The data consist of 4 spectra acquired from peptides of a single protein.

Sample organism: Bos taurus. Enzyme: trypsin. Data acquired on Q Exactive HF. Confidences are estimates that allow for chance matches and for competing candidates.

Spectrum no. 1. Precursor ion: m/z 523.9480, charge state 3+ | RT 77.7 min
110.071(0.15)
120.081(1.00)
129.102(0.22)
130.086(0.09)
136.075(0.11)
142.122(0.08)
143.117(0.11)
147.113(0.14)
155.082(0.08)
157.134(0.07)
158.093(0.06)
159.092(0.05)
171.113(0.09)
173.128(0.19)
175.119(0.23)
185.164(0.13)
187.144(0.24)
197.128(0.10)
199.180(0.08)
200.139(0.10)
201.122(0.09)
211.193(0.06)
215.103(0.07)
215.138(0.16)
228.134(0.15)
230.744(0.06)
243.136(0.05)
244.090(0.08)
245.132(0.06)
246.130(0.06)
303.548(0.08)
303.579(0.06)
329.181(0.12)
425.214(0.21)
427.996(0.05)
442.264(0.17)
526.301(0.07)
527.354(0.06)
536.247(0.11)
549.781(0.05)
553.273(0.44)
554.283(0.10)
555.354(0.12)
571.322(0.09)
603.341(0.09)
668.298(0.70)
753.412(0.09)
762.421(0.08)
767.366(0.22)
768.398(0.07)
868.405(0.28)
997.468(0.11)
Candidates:
1. ITLNLFTVDQSYR [99%]
Peaks accounted for: imm. F = 120.08, imm. Y = 136.08, y1-NH3 = 158.09, internal-TV-CO = 173.13, y1 = 175.12, a2 = 187.14, b2-H2O = 197.13, internal-LN-CO = 200.14, internal-TV = 201.12, internal-VD = 215.10, b2 = 215.14, internal-LN = 228.13, internal-DQ = 244.09, internal-TLN = 329.18, y3 = 425.21, b4 = 442.26, a5 = 527.35, y4-NH3 = 536.25, y4 = 553.27, b5 = 555.35, y5 = 668.30, y6 = 767.37, y7 = 868.41, y8-H2O = 997.47

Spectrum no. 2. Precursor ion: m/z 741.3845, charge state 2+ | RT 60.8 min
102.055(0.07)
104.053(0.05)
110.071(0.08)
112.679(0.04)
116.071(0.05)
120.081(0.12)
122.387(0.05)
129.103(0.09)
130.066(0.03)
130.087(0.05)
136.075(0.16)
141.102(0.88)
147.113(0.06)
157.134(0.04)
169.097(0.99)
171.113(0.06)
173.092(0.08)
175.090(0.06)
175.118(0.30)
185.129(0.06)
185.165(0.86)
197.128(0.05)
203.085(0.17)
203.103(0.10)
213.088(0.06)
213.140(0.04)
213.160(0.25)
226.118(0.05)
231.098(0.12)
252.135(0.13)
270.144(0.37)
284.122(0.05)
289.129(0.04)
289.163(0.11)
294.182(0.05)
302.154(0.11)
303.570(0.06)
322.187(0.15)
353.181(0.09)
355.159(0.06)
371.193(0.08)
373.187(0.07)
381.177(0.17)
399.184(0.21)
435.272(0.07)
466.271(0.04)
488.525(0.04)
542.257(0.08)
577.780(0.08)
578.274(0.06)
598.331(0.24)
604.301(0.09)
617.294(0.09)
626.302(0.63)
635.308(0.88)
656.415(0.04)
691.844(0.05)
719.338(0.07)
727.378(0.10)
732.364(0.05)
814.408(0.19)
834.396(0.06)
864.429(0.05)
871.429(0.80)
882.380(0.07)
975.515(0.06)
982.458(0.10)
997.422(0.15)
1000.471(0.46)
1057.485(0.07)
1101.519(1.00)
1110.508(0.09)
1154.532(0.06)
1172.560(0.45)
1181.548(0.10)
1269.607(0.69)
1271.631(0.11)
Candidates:
1. VIPATEGSEYLFR [99%]
Peaks accounted for: imm. E = 102.06, imm. F = 120.08, imm. Y = 136.08, internal-PA-CO = 141.10, internal-PA = 169.10, internal-AT = 173.09, y1 = 175.12, a2 = 185.17, internal-TE-CO = 203.10, internal-TE-H2O = 213.09, b2 = 213.16, internal-TE = 231.10, internal-PAT-H2O = 252.14, internal-PAT = 270.14, y2 = 322.19, internal-PATE = 399.18, y3 = 435.27, y9-H2O^2 = 542.26, y10-H2O^2 = 577.78, y10-NH3^2 = 578.27, y4 = 598.33, y11-H2O^2 = 626.30, y11^2 = 635.31, y12^2 = 691.84, y5 = 727.38, y6 = 814.41, y7 = 871.43, y8-H2O = 982.46, y8 = 1000.47, y9 = 1101.52, y10 = 1172.56, y11 = 1269.61

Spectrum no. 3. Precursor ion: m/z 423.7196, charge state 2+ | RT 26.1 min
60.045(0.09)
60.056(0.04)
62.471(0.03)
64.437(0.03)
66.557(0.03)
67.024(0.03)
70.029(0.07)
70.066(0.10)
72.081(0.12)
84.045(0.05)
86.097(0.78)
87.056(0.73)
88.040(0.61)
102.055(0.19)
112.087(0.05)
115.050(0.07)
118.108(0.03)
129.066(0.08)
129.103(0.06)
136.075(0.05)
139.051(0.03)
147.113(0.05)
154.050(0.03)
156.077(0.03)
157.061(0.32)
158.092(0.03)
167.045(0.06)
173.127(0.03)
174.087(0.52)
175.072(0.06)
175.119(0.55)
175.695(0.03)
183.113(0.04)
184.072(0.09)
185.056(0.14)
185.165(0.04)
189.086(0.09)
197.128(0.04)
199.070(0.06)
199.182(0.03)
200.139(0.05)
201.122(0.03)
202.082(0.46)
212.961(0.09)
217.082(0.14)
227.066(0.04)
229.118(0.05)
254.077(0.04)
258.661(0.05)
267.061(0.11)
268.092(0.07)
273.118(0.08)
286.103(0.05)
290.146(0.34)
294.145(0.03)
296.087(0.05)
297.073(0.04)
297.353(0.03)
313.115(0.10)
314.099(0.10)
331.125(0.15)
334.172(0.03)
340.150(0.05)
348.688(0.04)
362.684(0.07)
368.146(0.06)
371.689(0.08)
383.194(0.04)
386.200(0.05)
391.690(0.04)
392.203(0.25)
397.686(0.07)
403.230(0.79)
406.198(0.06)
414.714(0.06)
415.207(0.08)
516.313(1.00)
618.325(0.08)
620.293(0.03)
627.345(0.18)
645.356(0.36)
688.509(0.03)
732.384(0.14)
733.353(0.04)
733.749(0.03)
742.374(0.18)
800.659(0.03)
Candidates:
1. NSELLDR [99%]
Peaks accounted for: imm. S = 60.05, imm. E-H2O = 84.05, imm. L/I = 86.10, a1 = 87.06, imm. D = 88.04, imm. E = 102.06, imm. R-NH3 = 112.09, y1-NH3 = 158.09, a2 = 174.09, y1 = 175.12, b2-H2O = 184.07, b2-NH3 = 185.06, internal-SE-CO = 189.09, internal-SE-H2O = 199.07, internal-LD-CO = 201.12, b2 = 202.08, internal-SE = 217.08, internal-LD = 229.12, y4^2 = 258.66, y2-NH3 = 273.12, y2 = 290.15, b3-H2O = 313.12, b3-NH3 = 314.10, b3 = 331.13, y3-NH3 = 386.20, y3 = 403.23, parent-H2O^2 = 414.71, parent-NH3^2 = 415.21, y4 = 516.31, y5-H2O = 627.35, y5 = 645.36, y6 = 732.38

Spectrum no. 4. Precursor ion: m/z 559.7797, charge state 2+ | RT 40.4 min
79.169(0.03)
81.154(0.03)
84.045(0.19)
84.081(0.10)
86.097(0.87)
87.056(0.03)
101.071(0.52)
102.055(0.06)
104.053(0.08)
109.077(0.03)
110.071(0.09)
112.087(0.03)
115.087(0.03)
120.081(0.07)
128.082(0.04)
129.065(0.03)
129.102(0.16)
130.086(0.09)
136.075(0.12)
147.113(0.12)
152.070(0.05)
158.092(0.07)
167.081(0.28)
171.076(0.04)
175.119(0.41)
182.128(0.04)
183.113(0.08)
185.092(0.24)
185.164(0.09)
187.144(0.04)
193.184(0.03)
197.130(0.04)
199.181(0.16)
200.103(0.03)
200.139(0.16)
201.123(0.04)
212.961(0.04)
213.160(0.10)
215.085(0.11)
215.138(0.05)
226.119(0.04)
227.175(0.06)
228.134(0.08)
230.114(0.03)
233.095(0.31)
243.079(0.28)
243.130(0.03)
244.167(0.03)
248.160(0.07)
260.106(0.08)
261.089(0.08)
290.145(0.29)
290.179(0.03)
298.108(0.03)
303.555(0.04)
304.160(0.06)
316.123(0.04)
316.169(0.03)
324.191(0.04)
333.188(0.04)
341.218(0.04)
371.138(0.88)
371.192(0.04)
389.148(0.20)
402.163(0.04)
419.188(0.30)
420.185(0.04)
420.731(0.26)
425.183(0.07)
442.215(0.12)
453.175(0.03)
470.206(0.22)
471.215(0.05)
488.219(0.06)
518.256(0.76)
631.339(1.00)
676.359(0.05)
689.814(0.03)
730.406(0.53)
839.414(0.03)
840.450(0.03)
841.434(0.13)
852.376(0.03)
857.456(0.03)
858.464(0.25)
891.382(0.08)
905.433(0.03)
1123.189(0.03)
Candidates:
1. EMQVIVEDR [99%]
Peaks accounted for: imm. E-H2O = 84.05, imm. L/I = 86.10, imm. Q = 101.07, a1 = 102.06, imm. M = 104.05, imm. R-NH3 = 112.09, y1-NH3 = 158.09, y1 = 175.12, internal-VI-CO = 185.16, internal-QV-CO = 200.14, internal-VI = 213.16, internal-QV = 228.13, a2 = 233.10, b2-H2O = 243.08, internal-MQ = 260.11, b2 = 261.09, y2 = 290.15, internal-QVI = 341.22, b3-H2O = 371.14, b3 = 389.15, y3-NH3 = 402.16, y3 = 419.19, y7-H2O^2 = 420.73, b4-H2O = 470.21, b4 = 488.22, y4 = 518.26, y5 = 631.34, y6 = 730.41, y7-H2O = 840.45, y7-NH3 = 841.43, y7 = 858.46

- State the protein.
  Cadherin related family member 2 (CDHR2, A0ABI0NJ88).

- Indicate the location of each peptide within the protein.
  EMQVIVEDR (188-196), VIPATEGSEYLFR (245-257), NSELLDR (622-628), ITLNLFTVDQSYR (1116-1128).

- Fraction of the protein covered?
  Of 1388 residues, they cover 42 (3%).